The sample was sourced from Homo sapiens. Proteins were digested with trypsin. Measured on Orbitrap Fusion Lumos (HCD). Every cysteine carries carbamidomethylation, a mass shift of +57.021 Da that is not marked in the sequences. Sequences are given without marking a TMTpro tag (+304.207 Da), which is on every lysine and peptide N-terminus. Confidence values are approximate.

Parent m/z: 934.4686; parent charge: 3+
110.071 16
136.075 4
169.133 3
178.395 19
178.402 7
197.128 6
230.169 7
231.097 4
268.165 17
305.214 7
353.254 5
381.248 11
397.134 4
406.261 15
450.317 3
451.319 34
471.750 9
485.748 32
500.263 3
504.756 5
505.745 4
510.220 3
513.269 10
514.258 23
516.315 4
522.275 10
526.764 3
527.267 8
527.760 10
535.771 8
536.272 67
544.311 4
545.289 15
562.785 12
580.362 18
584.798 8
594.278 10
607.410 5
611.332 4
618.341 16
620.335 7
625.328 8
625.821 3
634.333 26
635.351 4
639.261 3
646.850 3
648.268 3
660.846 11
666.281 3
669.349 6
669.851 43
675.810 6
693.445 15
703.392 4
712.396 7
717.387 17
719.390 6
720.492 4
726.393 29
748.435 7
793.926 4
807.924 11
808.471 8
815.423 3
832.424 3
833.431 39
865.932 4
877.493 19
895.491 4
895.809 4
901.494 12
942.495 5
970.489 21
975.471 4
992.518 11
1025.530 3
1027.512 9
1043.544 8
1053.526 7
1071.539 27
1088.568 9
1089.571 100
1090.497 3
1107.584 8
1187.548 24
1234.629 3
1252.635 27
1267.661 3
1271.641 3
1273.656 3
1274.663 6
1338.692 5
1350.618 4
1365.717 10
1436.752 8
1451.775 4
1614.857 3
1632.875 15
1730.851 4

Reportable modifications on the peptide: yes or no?
Yes - phosphorylation on S15.

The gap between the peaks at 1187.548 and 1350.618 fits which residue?
Between the peaks lies a gap of 163.070, matching tyrosine (Y), for which the residue mass is 163.063.

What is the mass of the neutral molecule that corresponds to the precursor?
2800.384 Da, the result of (m/z minus 1.00728) times 3.

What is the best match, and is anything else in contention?
  TPDTNHTPVALYPDS[Phospho]DLEK: 99%

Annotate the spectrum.
451.319 -> y1; 580.362 -> y2; 693.445 -> y3; 808.471 -> y4; 975.471 -> y5; 1090.497 -> y6; 1187.548 -> y7; 594.278 -> y7++; 1350.618 -> y8; 675.810 -> y8++; 1730.851 -> y12; 865.932 -> y12++; 406.261 -> b1; 618.341 -> b3; 719.390 -> b4; 833.431 -> b5; 970.489 -> b6; 485.748 -> b6++; 1071.539 -> b7; 536.272 -> b7++; 584.798 -> b8++; 1267.661 -> b9; 634.333 -> b9++; 1338.692 -> b10; 669.851 -> b10++; 1451.775 -> b11; 726.393 -> b11++; 807.924 -> b12++; 877.493 -> y5-H3PO4; 992.518 -> y6-H3PO4; 1089.571 -> y7-H3PO4; 545.289 -> y7-H3PO4++; 1252.635 -> y8-H3PO4; 1365.717 -> y9-H3PO4; 1436.752 -> y10-H3PO4; 1632.875 -> y12-H3PO4; 1043.544 -> y16-H3PO4++; 815.423 -> b5-H2O; 1053.526 -> b7-H2O; 527.267 -> b7-H2O++; 527.760 -> b7-NH3++; 625.328 -> b9-H2O++; 625.821 -> b9-NH3++; 660.846 -> b10-H2O++; 717.387 -> b11-H2O++; 942.495 -> a6; 169.133 -> internal-PV-CO; 197.128 -> internal-PV; 268.165 -> internal-PVA; 381.248 -> internal-PVAL; 544.311 -> internal-PVALY; 666.281 -> internal-PDTNHT; 110.071 -> H immonium; 136.075 -> Y immonium; 305.214 -> cleaved tag

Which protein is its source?
NF-kappa-B inhibitor beta (NFKBIB, Q15653), residues 169 to 187.

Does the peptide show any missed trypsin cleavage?
Count: 0.

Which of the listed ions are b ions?
b1, b3, b4, b5, b6, b7, b8, b9, b10, b11 and b12.

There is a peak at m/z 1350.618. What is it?
m/z 1350.618 corresponds to y8, i.e. the last 8 residues (YPDSDLEK), charge 1+.